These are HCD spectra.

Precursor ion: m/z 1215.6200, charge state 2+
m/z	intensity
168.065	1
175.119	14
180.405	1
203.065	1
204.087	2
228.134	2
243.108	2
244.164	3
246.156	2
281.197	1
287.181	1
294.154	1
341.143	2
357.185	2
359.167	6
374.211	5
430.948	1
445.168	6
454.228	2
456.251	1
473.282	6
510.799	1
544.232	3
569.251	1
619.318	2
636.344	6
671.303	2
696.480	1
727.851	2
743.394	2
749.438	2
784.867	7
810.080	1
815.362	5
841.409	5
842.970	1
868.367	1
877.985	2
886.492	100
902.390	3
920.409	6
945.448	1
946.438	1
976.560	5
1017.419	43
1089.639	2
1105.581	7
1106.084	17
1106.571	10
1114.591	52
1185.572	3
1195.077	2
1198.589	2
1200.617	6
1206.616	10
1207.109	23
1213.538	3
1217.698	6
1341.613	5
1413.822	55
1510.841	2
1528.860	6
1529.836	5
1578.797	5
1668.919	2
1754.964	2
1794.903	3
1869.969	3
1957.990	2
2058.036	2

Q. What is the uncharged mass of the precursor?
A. Subtract 1.00728 from the m/z and multiply the result by 2: 2429.225 Da.

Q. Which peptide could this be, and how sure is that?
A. SDQNVDSRDPVQLNLLYVQAR (prob. 99%)

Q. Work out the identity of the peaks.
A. y15²⁺ = 886.492, y12 = 1413.822, y19²⁺ = 1114.591, b9 = 1017.419, p-NH3²⁺ = 1207.109, y19-NH3²⁺ = 1106.084, y1 = 175.119, p-H2O²⁺ = 1206.616, y19-H2O²⁺ = 1105.581, b14²⁺ = 784.867, y13 = 1528.860, y4 = 473.282, int DSR = 359.167, y5 = 636.344, b4 = 445.168, y10 = 1217.698, b15²⁺ = 841.409, y8 = 976.560, y3 = 374.211, b12 = 1341.613, b11 = 1213.538, y16-NH3 = 1869.969, b5 = 544.232, b8 = 902.390, b16 = 1794.903, y15-NH3²⁺ = 877.985, y6 = 749.438, y9 = 1089.639, b12²⁺ = 671.303, y5-NH3 = 619.318, y13-H2O = 1510.841, b13²⁺ = 727.851, y2 = 246.156, y15-NH3 = 1754.964, int QN = 243.108, y3-NH3 = 357.185, int VQ = 228.134, y14²⁺ = 842.970, y4-NH3 = 456.251, b2 = 203.065

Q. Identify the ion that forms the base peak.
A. The peak at m/z 886.492 is the ion y15²⁺, which here means the last 15 residues (SRDPVQLNLLYVQAR), charge 2+.

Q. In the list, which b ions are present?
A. b2, b4, b5, b8, b9, b11, b12, b13, b14, b15 and b16.

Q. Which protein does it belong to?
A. Talin-1 (TLN1, Q9Y490), residues 200 to 220; number of other genes with the same peptide: 1.

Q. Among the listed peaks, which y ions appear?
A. y1, y2, y3, y4, y5, y6, y8, y9, y10, y12, y13, y14, y15 and y19.